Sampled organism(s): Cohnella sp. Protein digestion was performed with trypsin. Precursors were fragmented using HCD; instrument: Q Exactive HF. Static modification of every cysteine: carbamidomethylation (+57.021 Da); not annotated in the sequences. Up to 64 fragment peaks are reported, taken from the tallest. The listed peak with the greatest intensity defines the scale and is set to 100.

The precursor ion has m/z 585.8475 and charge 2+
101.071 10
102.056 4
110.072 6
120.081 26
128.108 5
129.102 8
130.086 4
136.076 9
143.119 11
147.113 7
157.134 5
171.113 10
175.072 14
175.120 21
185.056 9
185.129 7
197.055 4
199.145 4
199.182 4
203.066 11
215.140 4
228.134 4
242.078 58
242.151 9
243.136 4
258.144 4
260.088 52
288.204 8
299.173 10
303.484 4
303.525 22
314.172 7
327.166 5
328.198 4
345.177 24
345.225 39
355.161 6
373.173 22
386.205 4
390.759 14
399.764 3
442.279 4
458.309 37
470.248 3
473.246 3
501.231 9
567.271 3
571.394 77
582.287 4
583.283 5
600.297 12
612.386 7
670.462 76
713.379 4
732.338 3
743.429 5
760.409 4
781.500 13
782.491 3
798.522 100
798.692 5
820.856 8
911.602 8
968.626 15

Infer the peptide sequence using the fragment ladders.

Neutral mass 1169.680 Da (precursor m/z 585.8475, 2+).

Reading the y ions from the C-terminus, with water plus a proton (19.018) as the start:
y1 175.120: +156.102 = R
y2 288.204: +113.084 = L/I
y3 345.225: +57.021 = G
y4 458.309: +113.084 = L/I
y5 571.394: +113.085 = L/I
y6 670.462: +99.068 = V
y7 798.522: +128.060 = Q
y8 911.602: +113.080 = L/I
y9 968.626: +57.024 = G
Last y -> MH+ (whole peptide): 202.06 = a gap that fits A + M, or D + S (order open)

b series (read from the N-terminus; start 1.007, a proton):
b2 203.066: +202.059 = a gap that fits A + M, or D + S (order open)
b3 260.088: +57.022 = G
b4 373.173: +113.085 = L/I
b5 501.231: +128.058 = Q
b6 600.297: +99.066 = V
b7 713.379: +113.082 = L/I

That gives {202.059}GLQVLLGLR; these steps do not settle the rest. Leu and Ile weigh the same, so both are written L.

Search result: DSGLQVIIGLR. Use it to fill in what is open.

Gap 202.059 -> DS (202.059)
Total: 1169.677 Da calculated, 1169.680 Da from the precursor.

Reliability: 99%
Fragment matches:
ion	m/z
y1	175.120
y2	288.204
y3	345.225
y4	458.309
y5	571.394
y6	670.462
y7	798.522
y7++	399.764
y8	911.602
y9	968.626
b2	203.066
b3	260.088
b4	373.173
b5	501.231
b6	600.297
b7	713.379
y3-NH3	328.198
y7-NH3	781.500
b2-H2O	185.056
b3-H2O	242.078
b4-H2O	355.161
b6-H2O	582.287
a2	175.072
a4	345.177
GL-CO internal	143.119
GL internal	171.113
QV internal	228.134
LQ internal	242.151
SGL internal	258.144
GLQ internal	299.173
SGLQ internal	386.205
immonium Q	101.071